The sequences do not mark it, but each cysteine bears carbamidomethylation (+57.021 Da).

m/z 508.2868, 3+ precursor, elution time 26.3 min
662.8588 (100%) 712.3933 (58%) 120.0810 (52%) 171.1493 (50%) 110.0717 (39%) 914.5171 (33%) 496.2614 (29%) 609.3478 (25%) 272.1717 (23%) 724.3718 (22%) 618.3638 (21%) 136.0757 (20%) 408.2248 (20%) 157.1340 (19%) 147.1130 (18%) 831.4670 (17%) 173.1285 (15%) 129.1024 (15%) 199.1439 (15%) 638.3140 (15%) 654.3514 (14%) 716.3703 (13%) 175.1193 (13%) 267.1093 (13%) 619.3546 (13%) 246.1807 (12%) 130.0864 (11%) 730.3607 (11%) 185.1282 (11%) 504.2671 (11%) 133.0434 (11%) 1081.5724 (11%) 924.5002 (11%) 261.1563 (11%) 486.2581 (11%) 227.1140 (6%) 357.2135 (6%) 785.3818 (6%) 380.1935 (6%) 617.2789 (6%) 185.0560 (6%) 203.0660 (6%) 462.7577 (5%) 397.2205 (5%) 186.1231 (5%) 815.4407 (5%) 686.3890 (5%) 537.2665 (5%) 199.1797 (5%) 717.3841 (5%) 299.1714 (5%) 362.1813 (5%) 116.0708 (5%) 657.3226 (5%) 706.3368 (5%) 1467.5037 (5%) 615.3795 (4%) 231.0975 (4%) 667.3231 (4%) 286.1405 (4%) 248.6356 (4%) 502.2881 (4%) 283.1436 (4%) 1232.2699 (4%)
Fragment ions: 175.1193 y1 +R, 272.1717 y2 +P, 496.2614 y4 +SH, 248.6356 y4^2, 609.3478 y5 +L, 724.3718 y6 +D, 1081.5724 y9 +PFL, 662.8588 y11^2 +SR, 712.3933 y12^2 +V, 199.1439 b2 +VV, 686.3890 b6, 914.5171 b8 +LD, 654.3514 y11-17^2, 171.1493 a2, 502.2881 precursor-18^3, 110.0717 H immonium, 120.0810 F immonium
Putative IDs:
- VVSRPFLDLSHPR	0.99
Modified residues: none
Theoretical neutral mass: 1521.8416 Da
Precursor error: -2.0 ppm
Bonds covered: 9 of 12
Source protein: ATP-binding cassette sub-family D member 3 (ABCD3, P28288)
Organism: Homo sapiens
Observed mass: 1521.839 Da

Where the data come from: Organism: Homo sapiens. Sample conditions: run type: fraction series; strain: Hep3B; material: cells; health: hepatocellular carcinoma; method: Q Exactive, data-dependent LC-MS/MS; fraction: fraction 16. Method used for fragmentation: HCD.